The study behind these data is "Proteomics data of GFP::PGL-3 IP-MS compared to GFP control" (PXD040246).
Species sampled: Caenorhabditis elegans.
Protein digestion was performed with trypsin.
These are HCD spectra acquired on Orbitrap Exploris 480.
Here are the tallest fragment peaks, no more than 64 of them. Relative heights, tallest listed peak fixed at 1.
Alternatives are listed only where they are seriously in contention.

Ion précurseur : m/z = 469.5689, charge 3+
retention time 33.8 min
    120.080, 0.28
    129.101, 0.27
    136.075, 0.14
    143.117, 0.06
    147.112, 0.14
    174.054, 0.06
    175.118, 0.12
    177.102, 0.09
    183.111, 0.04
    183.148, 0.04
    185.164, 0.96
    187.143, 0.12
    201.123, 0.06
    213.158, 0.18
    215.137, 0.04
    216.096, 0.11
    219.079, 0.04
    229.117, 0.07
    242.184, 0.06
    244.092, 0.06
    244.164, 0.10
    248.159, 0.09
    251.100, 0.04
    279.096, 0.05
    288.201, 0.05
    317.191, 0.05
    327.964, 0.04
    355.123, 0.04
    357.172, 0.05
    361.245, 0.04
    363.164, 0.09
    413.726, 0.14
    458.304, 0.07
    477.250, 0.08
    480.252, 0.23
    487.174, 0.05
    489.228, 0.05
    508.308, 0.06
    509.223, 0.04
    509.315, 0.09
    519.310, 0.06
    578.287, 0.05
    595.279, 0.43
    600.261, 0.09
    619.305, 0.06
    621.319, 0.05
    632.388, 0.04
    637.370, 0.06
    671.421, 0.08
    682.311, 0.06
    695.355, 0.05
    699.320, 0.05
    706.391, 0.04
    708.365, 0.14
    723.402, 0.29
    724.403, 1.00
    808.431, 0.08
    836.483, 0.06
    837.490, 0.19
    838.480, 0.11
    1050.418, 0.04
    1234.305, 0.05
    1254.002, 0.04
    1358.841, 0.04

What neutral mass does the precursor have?
1405.685 Da [(m/z − 1.00728) × 3].

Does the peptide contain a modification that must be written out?
No reportable modification.

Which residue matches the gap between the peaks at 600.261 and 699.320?
Spacing 99.059 -> valine (V), residue mass 99.068.

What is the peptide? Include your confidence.
1. IDQDQVIDYAAR (almost certain, 99%)

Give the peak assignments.
136.08 [imm(Y)], 175.12 [y1], 201.12 [a2], 229.12 [b2], 317.19 [y3], 357.17 [b3], 480.25 [y4], 595.28 [y5], 600.26 [b5], 682.31 [b6-NH3], 699.32 [b6], 708.37 [y6]

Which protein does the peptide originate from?
Probable methionine synthase (metr-1, Q09582), residues 1217 to 1228.